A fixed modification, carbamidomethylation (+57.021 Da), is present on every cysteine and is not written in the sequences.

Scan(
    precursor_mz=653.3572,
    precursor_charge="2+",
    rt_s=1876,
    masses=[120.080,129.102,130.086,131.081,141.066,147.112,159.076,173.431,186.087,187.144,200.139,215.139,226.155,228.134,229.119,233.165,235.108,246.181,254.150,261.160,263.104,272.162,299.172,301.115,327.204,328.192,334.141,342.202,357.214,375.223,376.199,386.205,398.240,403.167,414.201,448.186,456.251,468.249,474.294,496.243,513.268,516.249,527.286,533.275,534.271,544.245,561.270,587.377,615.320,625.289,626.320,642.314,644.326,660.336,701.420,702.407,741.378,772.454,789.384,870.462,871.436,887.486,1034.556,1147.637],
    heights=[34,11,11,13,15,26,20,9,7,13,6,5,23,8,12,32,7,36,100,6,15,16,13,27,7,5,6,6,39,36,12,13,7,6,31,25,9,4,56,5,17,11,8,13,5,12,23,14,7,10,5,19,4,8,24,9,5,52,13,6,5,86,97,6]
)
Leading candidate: GTIFDANIVEVK (0.99)
Calculated mass: 1304.6976 Da | Precursor mass error: +1.7 ppm | Share of listed intensity explained: 79% | Bonds covered: 10 of 11 | Source protein: Threonine/alanine tRNA ligase second additional domain protein (HMPREF0397_2077, D5RFU2) | Protein's organism: Fusobacterium nucleatum | Order taken from the database: G1-T2
Interpreted peaks: 120.080 (imm(F)), 129.102 (y(1)-H2O), 130.086 (y(1)-NH3), 131.081 (a(2)), 141.066 (b(2)-H2O), 147.112 (y(1)), 159.076 (b(2)), 186.087 (internal-AN), 187.144 (internal-TI-CO), 200.139 (internal-NI-CO), 215.139 (internal-TI), 228.134 (internal-NI), 229.119 (internal-VE), 233.165 (internal-IF-CO), 235.108 (internal-FD-CO), 246.181 (y(2)), 254.150 (b(3)-H2O), 261.160 (internal-IF), 263.104 (internal-FD), 272.162 (b(3)), 299.172 (internal-ANI), 301.115 (internal-DAN), 327.204 (internal-NIV), 334.141 (internal-FDA), 342.202 (internal-IVE), 357.214 (y(3)-H2O), 375.223 (y(3)), 398.240 (internal-ANIV), 414.201 (internal-DANI), 448.186 (internal-FDAN), 474.294 (y(4)), 516.249 (b(5)-H2O), 587.377 (y(5)), 701.420 (y(6)), 772.454 (y(7)), 870.462 (y(8)-NH3), 887.486 (y(8)), 1034.556 (y(9)), 1147.637 (y(10))

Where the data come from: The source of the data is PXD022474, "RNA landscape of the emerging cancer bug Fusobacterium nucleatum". Species sampled: Fusobacterium nucleatum subsp. nucleatum ATCC 23726. Sample details: strain: ATCC 23726. Enzyme used for proteolysis: trypsin. Precursors were fragmented using HCD; instrument: Orbitrap Fusion.